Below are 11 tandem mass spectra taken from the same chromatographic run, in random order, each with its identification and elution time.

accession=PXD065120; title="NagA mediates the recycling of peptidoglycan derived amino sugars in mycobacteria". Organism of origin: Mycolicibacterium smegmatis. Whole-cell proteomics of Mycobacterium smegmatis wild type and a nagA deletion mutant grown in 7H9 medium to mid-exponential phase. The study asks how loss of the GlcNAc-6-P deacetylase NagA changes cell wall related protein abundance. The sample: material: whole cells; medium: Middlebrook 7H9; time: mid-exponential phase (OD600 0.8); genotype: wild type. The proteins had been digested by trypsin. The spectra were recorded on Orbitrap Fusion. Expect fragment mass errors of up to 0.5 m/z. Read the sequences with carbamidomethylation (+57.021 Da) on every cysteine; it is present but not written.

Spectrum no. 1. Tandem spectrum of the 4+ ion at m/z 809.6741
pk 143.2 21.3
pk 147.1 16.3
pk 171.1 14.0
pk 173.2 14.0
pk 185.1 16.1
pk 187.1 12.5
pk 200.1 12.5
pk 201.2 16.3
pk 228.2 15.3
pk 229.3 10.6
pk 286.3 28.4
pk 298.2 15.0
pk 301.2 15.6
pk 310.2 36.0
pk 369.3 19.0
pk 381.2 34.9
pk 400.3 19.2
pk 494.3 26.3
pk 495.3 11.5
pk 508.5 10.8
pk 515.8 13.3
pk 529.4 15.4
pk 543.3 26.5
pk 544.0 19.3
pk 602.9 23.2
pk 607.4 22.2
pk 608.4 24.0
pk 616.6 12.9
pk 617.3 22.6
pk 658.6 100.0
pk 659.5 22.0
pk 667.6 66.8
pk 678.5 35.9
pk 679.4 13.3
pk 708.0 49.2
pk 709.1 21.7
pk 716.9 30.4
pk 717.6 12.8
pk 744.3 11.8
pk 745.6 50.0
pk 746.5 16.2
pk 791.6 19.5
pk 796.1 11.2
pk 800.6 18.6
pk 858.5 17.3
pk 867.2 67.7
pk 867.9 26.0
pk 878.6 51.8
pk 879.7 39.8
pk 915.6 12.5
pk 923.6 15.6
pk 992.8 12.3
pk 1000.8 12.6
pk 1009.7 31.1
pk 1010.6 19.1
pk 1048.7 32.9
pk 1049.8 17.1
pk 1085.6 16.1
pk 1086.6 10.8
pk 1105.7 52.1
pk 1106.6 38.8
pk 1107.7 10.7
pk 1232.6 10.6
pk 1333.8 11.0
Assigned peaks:
- y1 +K, 147.1
- y2 +Y, 310.2
- y3 +A, 381.2
- y4 +L, 494.3
- y5 +L, 607.4
- y6 +A, 678.5
- y7 +I, 791.6
- y8 +S, 878.6
- y10 +GL, 1048.7
- y11 +G, 1105.7
- b2 +GL, 171.1
- b3 +D, 286.3
- b7, 744.3
- b11^2, 543.3
- b12 +F, 1232.6
- b14^2 +TV, 716.9
- b15^2 +G, 745.6
- b17^2 +EN, 867.2
- b18^2 +I, 923.6
- b20^2 +GD, 1009.7
- a2, 143.2
- b13^2 or y13^2, 667.6
- b11 or b22-H2O^2, 1085.6
- y13 or b13, 1333.8
- y4 13C, 495.3
- y6 13C, 679.4
- y10 13C, 1049.8
- y11 13C, 1106.6
Peptide call: GLDPSHHVNGAFTVGENIGDLGGLSIALLAYK
Estimated confidence: 99%
RT (min): 103.8

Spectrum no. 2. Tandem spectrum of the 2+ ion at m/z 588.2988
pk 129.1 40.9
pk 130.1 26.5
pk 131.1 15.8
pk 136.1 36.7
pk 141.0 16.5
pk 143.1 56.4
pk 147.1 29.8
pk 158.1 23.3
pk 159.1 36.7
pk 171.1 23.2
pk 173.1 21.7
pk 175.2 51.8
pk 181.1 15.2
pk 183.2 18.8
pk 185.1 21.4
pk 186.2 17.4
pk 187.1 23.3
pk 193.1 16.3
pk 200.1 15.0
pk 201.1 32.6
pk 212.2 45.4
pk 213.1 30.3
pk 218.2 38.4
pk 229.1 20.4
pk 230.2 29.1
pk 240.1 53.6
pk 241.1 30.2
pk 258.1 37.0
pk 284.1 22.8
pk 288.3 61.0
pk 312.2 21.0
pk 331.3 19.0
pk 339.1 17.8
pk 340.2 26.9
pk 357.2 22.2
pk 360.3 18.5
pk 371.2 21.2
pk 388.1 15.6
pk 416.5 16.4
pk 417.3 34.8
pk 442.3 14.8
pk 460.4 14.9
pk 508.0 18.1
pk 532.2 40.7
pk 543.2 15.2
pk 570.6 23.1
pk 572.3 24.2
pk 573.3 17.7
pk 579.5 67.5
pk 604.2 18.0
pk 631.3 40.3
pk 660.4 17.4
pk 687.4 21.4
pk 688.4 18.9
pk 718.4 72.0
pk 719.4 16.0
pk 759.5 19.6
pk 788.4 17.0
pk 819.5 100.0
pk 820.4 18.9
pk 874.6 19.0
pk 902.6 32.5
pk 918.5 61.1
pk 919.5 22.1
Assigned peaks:
- y1 +R, 175.2
- y2 +L, 288.3
- y3 +E, 417.3
- y4 +D, 532.2
- y5 +V, 631.3
- y6 +S, 718.4
- y7 +T, 819.5
- y8 +V, 918.5
- b2 +QE, 258.1
- b3 +V, 357.2
- b7, 759.5
- y1-NH3, 158.1
- b2-H2O, 240.1
- b3-H2O, 339.1
- b3-NH3, 340.2
- a2, 230.2
- parent-H2O^2, 579.5
- y6 13C, 719.4
- y7 13C, 820.4
- y8 13C, 919.5
Peptide call: QEVTSVDELR
Estimated confidence: 99%
RT (min): 35.2

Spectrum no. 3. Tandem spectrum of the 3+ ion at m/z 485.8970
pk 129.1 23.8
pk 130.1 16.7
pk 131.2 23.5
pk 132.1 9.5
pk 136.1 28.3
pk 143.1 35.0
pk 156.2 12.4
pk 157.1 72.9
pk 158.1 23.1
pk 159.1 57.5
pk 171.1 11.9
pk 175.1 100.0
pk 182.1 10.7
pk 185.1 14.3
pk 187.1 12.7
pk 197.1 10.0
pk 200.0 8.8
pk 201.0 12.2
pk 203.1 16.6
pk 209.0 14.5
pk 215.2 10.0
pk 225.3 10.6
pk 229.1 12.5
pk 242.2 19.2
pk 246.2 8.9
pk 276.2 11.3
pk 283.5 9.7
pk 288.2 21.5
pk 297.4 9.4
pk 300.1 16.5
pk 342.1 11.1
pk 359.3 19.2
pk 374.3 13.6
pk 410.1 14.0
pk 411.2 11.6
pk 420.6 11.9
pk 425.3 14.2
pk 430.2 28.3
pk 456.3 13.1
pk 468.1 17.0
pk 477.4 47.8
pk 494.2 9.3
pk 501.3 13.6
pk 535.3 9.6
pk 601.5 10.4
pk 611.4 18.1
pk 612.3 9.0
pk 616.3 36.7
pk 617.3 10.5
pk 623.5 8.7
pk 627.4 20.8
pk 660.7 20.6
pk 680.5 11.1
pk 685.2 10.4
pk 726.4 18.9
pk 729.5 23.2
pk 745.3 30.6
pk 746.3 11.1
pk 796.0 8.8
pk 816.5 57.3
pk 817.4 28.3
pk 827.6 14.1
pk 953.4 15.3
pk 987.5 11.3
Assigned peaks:
- y1 +R, 175.1
- y2 +L, 288.2
- y3 +A, 359.3
- y4 +A, 430.2
- y5 +W, 616.3
- y6 +E, 745.3
- y7 +A, 816.5
- y8 +H, 953.4
- y8^2, 477.4
- y11^2 +GGW, 627.4
- y12^2 +D, 685.2
- b2 +SD, 203.1
- b8^2, 420.6
- y1-H2O, 157.1
- immonium W, 159.1
- y5 13C, 617.3
- y6 13C, 746.3
- y7 13C, 817.4
Peptide call: SDGGWHAEWAALR
Estimated confidence: 99%
RT (min): 58.2

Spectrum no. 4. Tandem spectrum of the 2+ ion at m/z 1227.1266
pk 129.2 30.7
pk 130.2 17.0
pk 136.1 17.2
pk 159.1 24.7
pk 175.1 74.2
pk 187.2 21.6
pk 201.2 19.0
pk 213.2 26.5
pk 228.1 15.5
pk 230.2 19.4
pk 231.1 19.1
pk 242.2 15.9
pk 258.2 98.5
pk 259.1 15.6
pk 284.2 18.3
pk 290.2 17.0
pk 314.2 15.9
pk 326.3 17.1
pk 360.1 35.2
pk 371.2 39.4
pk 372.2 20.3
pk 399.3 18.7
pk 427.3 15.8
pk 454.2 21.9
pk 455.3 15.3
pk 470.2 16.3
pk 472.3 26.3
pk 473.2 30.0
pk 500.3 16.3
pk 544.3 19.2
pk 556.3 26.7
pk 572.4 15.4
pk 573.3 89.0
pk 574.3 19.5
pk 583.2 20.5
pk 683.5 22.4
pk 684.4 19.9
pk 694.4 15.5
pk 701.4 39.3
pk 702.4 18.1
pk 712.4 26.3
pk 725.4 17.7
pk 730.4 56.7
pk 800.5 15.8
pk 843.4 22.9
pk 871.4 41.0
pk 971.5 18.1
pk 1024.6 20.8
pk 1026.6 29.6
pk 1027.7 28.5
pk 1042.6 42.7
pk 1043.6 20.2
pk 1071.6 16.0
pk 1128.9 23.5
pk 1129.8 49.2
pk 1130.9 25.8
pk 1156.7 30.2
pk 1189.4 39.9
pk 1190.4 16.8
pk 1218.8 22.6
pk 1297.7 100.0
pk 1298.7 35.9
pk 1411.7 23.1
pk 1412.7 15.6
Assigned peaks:
- y1 +R, 175.1
- y2 +D, 290.2
- y4 +PW, 573.3
- y5 +Q, 701.4
- y6 +V, 800.5
- y7 +A, 871.4
- y9 +TV, 1071.6
- y11 +PE, 1297.7
- y12 +N, 1411.7
- b2 +AW, 258.2
- b3 +I, 371.2
- b4 +T, 472.3
- b6 +EE, 730.4
- b7 +L, 843.4
- b8 +K, 971.5
- b9 +A, 1042.6
- b10 +N, 1156.7
- y4-NH3, 556.3
- b4-H2O, 454.2
- b5-H2O, 583.2
- b6-H2O, 712.4
- b9-H2O, 1024.6
- a2, 230.2
- immonium W, 159.1
- y4 13C, 574.3
- y5 13C, 702.4
- b9 13C, 1043.6
- y11 13C, 1298.7
- y12 13C, 1412.7
Peptide call: AWITEELKANPETVAVQPWDR
Estimated confidence: 99%
RT (min): 85.6

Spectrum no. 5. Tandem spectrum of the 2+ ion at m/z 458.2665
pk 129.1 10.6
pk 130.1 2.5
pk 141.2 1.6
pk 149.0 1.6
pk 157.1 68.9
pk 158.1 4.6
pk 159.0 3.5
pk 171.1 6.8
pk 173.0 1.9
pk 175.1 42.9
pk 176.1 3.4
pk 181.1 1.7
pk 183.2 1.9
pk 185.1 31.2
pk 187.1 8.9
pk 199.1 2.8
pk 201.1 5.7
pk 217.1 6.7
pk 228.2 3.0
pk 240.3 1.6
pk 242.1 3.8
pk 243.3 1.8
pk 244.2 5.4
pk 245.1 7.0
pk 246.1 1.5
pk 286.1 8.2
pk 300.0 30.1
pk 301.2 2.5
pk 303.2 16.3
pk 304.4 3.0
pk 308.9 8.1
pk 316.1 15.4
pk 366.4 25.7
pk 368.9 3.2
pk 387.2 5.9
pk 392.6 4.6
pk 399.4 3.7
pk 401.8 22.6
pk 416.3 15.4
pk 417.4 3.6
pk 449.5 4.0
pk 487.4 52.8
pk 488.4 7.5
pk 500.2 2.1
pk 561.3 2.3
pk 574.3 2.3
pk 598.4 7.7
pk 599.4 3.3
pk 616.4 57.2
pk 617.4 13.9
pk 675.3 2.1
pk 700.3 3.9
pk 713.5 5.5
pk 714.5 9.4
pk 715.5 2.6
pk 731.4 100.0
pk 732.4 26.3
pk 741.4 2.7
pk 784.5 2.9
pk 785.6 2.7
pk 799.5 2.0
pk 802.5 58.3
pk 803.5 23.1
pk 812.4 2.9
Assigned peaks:
- y1 +R, 175.1
- y2 +K, 303.2
- y3 +I, 416.3
- y4 +A, 487.4
- y4^2, 244.2
- y5 +E, 616.4
- y5^2, 308.9
- y6 +D, 731.4
- y6^2, 366.4
- y7 +A, 802.5
- y7^2, 401.8
- b2 +LA, 185.1
- b5 +DEA, 500.2
- b7 +IK, 741.4
- y2-NH3, 286.1
- y3-NH3, 399.4
- y5-H2O, 598.4
- y6-NH3, 714.5
- y7-H2O, 784.5
- a2, 157.1
- y3 13C, 417.4
- y4 13C, 488.4
- y5 13C, 617.4
- y6-NH3 13C, 715.5
- y6 13C, 732.4
- y7 13C, 803.5
Peptide call: LADEAIKR
Estimated confidence: 99%
RT (min): 21.1

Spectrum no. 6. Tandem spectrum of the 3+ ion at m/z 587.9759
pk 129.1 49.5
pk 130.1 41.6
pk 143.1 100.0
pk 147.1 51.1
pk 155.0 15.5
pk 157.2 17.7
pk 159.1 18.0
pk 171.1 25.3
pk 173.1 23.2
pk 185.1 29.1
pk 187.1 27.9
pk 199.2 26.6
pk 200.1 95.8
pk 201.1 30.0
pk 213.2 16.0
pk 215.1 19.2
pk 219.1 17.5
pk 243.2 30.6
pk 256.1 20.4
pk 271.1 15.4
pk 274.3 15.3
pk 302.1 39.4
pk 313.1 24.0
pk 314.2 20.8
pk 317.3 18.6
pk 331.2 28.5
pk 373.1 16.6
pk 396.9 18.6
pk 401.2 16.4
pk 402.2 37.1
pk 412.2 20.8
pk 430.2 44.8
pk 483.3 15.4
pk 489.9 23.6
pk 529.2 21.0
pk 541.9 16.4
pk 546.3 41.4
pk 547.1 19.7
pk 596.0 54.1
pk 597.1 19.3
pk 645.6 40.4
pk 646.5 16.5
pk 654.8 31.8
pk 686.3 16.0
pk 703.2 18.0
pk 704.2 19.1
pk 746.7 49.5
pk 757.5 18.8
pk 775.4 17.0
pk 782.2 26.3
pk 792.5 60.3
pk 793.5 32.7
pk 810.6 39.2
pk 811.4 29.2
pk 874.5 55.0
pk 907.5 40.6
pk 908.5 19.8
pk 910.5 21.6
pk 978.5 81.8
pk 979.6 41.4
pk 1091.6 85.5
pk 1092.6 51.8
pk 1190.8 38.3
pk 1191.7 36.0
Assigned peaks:
- y1 +K, 147.1
- y3 +AV, 317.3
- y7, 792.5
- y7^2, 396.9
- y8 +D, 907.5
- y9 +A, 978.5
- y9^2, 489.9
- y10 +L, 1091.6
- y10^2, 546.3
- y11 +V, 1190.8
- y11^2, 596.0
- y12^2 +V, 645.6
- y13^2 +D, 703.2
- y14^2 +S, 746.7
- y15^2 +A, 782.2
- y16^2 +G, 810.6
- b2 +AA, 143.1
- b3 +G, 200.1
- b4 +A, 271.1
- y1-H2O, 129.1
- y7-NH3, 775.4
- y7 13C, 793.5
- y8 13C, 908.5
- y9 13C, 979.6
- y10 13C, 1092.6
- y11 13C, 1191.7
Peptide call: AAGASDVVLADGFRDAVK
Estimated confidence: 99%
RT (min): 59.1

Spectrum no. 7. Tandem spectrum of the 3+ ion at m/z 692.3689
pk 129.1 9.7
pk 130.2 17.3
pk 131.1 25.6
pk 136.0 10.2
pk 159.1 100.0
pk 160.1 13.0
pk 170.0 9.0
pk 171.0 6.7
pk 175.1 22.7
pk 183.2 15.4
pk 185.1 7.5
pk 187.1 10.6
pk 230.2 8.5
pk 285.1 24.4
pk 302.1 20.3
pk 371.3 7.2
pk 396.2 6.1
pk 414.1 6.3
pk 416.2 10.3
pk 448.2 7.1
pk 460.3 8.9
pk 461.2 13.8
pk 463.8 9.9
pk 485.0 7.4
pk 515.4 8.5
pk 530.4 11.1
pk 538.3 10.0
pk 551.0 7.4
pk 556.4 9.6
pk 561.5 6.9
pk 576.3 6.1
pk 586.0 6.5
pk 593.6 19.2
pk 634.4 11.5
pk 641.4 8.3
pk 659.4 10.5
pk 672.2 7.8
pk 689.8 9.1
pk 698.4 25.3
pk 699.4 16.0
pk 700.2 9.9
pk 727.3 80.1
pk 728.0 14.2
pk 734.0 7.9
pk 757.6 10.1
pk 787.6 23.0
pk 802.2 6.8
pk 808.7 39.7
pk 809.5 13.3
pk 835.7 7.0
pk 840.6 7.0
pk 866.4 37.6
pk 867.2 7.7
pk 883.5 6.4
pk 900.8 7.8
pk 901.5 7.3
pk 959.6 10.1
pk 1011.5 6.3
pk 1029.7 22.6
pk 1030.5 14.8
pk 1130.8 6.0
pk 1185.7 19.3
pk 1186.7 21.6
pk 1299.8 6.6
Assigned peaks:
- y1 +R, 175.1
- y4 +NIK, 530.4
- y5 +E, 659.4
- y6 +K, 787.6
- y7 +L, 900.8
- y8 +E, 1029.7
- y10 +GV, 1185.7
- y10^2, 593.6
- y10^3, 396.2
- y12^2 +PL, 698.4
- y13^2 +G, 727.3
- y13^3, 485.0
- y14^2 +Y, 808.7
- y15^2 +D, 866.4
- b4, 460.3
- y7-NH3, 883.5
- a2, 131.1
- immonium Y, 136.0
- y8 13C, 1030.5
Peptide call: SAWDYGPLGVELKENIKR
Estimated confidence: 99%
RT (min): 67.3

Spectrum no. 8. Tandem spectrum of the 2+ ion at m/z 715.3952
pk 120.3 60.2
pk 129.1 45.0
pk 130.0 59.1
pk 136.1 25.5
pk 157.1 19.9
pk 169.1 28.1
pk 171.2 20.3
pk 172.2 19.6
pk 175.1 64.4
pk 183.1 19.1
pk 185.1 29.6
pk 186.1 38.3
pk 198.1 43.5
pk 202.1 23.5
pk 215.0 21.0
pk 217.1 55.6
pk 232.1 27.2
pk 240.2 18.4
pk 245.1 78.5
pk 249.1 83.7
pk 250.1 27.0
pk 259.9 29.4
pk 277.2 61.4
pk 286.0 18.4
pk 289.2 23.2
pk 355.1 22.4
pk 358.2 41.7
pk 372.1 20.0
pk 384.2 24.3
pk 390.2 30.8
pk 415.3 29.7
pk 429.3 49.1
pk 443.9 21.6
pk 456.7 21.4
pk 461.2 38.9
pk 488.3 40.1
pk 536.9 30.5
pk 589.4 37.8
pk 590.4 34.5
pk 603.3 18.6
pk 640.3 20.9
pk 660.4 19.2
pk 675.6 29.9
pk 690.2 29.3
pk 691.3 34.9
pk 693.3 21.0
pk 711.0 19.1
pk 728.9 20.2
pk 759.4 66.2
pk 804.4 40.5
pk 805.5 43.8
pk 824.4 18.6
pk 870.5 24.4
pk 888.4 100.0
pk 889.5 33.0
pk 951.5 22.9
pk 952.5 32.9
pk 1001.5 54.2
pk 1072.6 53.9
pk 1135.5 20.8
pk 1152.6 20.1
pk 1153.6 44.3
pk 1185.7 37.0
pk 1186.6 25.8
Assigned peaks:
- y1 +R, 175.1
- y5, 488.3
- y6 +D, 603.3
- y8 +GV, 759.4
- y9 +E, 888.4
- y10 +I, 1001.5
- y11 +A, 1072.6
- y11^2, 536.9
- y12 +I, 1185.7
- b2 +ML, 245.1
- b3 +I, 358.2
- b4 +A, 429.3
- y1-H2O, 157.1
- y9-H2O, 870.5
- a2, 217.1
- y9 13C, 889.5
- y12 13C, 1186.6
Peptide call: MLIAIEGVDGAGKR
Estimated confidence: 99%
RT (min): 51.0

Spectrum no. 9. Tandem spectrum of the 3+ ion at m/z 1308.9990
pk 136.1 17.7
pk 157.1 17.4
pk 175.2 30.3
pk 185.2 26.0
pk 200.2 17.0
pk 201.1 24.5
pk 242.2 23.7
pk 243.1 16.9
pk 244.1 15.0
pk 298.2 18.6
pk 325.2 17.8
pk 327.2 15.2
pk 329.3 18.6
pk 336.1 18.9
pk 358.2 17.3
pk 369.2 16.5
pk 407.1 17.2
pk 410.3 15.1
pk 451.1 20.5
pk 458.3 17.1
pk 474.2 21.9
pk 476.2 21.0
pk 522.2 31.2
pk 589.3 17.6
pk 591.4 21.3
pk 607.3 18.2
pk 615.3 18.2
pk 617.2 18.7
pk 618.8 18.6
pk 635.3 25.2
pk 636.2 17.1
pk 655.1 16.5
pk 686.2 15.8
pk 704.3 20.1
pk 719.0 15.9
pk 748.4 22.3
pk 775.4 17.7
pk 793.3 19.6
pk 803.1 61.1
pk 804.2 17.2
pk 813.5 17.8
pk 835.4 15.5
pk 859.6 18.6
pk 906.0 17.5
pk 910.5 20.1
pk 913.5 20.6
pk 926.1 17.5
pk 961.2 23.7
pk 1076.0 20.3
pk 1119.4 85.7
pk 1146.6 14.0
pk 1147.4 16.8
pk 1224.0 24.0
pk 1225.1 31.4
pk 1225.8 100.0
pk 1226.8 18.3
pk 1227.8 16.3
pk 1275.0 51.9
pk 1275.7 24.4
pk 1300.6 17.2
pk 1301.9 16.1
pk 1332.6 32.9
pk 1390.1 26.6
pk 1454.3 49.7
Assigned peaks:
- y1 +R, 175.2
- y4 +LAV, 458.3
- y13^2, 719.0
- y15^2 +PA, 803.1
- y16^2 +L, 859.6
- y20^2, 1076.0
- y21^2 +S, 1119.4
- y23^2 +PD, 1225.1
- y24^2 +V, 1275.0
- y25^2 +D, 1332.6
- y26^2 +D, 1390.1
- b2 +IA, 185.2
- b3 +G, 242.2
- b6 +YDD, 635.3
- b7 +I, 748.4
- b8 +S, 835.4
- a6, 607.3
- y1-H2O or a2, 157.1
- immonium Y, 136.1
Peptide call: IAGYDDISAIGADDVPDSTETTLPAGRPEQQVAILAVR
Estimated confidence: 99%
RT (min): 97.4

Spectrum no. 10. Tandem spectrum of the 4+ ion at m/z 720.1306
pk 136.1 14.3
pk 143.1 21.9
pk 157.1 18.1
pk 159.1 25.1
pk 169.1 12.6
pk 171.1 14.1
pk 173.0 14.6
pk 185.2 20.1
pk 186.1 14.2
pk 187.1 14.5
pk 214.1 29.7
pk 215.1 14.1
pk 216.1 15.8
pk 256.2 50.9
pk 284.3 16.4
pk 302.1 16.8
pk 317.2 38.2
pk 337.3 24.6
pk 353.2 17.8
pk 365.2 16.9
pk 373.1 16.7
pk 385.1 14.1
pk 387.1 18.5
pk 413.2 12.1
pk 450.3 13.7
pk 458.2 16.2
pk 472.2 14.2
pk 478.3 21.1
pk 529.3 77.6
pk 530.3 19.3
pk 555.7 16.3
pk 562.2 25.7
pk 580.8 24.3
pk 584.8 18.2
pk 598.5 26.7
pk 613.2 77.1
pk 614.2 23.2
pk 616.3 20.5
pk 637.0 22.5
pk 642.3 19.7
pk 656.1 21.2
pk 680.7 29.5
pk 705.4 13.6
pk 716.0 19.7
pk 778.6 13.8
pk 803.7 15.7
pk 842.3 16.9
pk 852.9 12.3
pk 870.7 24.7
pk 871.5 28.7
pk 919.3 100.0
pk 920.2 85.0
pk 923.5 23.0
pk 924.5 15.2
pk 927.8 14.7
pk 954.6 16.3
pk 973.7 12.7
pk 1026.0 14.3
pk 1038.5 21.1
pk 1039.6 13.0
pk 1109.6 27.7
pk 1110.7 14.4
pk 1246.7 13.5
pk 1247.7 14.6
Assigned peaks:
- y3 +AAR, 317.2
- y5 +PD, 529.3
- y6 +L, 642.3
- y10, 1038.5
- y11 +A, 1109.6
- y12 +H, 1246.7
- y13^2 +L, 680.7
- y16^2 +PLI, 842.3
- y17^2 +G, 870.7
- y17^3, 580.8
- y18^2 +P, 919.3
- y18^3, 613.2
- y19^2 +A, 954.6
- y19^3, 637.0
- y21^2 +AA, 1026.0
- b2 +GD, 173.0
- b4 +VD, 387.1
- y1-H2O, 157.1
- immonium W, 159.1
- y5 13C, 530.3
- y10 13C, 1039.6
- y11 13C, 1110.7
Peptide call: GDVDWAALAAAPGPLILHATASHLPDAAR
Estimated confidence: 99%
RT (min): 102.0

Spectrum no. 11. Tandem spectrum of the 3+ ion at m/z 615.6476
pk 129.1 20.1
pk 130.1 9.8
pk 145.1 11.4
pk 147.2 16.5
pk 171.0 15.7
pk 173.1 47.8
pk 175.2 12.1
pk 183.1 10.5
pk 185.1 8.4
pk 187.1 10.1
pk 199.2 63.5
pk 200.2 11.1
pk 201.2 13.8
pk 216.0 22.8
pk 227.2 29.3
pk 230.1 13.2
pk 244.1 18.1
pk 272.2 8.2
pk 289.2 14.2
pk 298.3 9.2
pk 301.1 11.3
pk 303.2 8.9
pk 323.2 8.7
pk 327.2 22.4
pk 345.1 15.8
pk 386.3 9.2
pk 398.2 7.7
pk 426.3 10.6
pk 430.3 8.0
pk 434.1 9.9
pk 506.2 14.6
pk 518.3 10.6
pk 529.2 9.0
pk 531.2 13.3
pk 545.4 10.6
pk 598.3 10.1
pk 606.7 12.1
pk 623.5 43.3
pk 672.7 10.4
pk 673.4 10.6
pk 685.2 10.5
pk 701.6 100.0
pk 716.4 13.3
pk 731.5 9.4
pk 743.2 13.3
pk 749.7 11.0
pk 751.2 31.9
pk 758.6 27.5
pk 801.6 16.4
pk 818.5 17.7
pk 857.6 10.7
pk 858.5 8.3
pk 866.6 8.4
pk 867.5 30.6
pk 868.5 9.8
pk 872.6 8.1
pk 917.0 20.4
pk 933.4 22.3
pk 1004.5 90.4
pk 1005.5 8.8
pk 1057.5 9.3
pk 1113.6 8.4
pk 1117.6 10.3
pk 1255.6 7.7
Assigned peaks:
- y1 +K, 147.2
- y3 +AA, 289.2
- y8, 872.6
- y10 +GQ, 1057.5
- y10^2, 529.2
- y12^2 +GM, 623.5
- y13^2 +V, 673.4
- y14^2 +G, 701.6
- y15^2 +V, 751.2
- y16^2 +T, 801.6
- b2 +DG, 173.1
- b3 +A, 244.1
- b4 +T, 345.1
- y1-H2O, 129.1
- b4-H2O, 327.2
- b5-H2O, 426.3
- a3, 216.0
- a2 or y3^2, 145.1
Peptide call: DGATVGVGMGQVNRVDAAK
Estimated confidence: 99%
RT (min): 39.9